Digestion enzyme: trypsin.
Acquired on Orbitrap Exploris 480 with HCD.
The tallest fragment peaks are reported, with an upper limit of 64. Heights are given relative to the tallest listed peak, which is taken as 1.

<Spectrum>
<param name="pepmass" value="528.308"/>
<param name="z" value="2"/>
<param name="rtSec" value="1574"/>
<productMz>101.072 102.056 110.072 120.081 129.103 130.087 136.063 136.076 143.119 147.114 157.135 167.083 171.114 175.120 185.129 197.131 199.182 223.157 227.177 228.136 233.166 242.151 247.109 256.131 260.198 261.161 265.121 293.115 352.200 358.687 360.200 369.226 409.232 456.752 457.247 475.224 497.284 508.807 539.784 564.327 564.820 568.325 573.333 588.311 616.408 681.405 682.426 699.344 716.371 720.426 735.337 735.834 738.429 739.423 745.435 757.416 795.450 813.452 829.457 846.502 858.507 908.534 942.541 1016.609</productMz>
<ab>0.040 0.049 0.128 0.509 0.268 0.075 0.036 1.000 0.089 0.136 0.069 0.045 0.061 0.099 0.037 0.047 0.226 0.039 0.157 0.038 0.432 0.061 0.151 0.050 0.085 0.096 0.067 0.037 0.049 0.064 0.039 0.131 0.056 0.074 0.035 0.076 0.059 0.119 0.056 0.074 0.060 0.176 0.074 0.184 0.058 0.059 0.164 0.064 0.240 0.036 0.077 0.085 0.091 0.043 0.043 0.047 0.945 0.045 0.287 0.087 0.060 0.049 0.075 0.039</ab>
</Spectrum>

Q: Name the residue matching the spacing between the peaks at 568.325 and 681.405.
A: The observed gap, 113.080, agrees with the residue mass of leucine or isoleucine (L/I), 113.084.

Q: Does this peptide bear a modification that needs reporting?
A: No.

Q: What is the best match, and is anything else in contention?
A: FLGGLAQPPR (confidence 99%)

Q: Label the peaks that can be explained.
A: y8 (795.45), Imm-F (120.08), a2 (233.17), y5 (568.33), y3 (369.23), y1 (175.12), b2 (261.16), y7 (738.43), internal-GLA (242.15), y6 (681.41), y4 (497.28), y9 (908.53), y3-NH3 (352.20), Imm-Q (101.07), internal-LGG (228.14)

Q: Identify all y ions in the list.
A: y1, y3, y4, y5, y6, y7, y8 and y9.

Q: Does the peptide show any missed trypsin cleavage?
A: Missed sites: 0.

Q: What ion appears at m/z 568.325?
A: m/z: 568.325 | Ion: y5 | Description: the last 5 residues (AQPPR), charge 1+